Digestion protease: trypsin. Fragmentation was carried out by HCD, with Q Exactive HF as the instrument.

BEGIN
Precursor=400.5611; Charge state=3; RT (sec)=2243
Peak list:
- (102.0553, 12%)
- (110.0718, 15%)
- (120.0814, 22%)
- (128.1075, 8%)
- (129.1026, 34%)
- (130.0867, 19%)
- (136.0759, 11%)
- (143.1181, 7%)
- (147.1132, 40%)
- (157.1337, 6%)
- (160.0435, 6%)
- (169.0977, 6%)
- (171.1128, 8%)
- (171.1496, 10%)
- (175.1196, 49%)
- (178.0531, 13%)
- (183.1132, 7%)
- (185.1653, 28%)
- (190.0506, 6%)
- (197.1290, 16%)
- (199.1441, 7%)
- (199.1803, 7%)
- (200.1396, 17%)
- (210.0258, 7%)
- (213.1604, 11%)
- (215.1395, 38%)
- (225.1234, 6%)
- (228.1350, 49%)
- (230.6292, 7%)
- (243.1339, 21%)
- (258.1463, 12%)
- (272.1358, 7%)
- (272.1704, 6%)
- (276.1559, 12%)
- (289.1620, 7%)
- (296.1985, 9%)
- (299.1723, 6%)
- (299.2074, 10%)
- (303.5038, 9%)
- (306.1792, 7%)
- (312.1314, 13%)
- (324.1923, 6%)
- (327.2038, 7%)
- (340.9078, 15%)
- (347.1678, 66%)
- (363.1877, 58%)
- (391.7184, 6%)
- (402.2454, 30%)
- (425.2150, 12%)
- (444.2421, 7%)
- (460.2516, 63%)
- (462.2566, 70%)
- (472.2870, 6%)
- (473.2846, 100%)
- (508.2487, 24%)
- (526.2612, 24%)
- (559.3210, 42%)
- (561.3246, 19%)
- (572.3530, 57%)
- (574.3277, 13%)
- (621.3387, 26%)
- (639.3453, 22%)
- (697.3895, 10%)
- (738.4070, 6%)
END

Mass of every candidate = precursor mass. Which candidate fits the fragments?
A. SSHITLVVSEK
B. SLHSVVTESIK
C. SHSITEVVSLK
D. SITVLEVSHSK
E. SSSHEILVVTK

A
The counts of b and y ions that match are 9 for A, 3 for B, 4 for C, 1 for D and 1 for E.

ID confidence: 0.99
Labelled peaks:
147.11  y1
276.16  y2
363.19  y3
462.26  y4
561.32  y5
312.13  b3
425.22  b4
526.26  b5
639.35  b6
129.10  y1-H2O
130.09  y1-NH3
258.15  y2-H2O
444.24  y4-H2O
508.25  b5-H2O
621.34  b6-H2O
102.06  imm. E
110.07  imm. H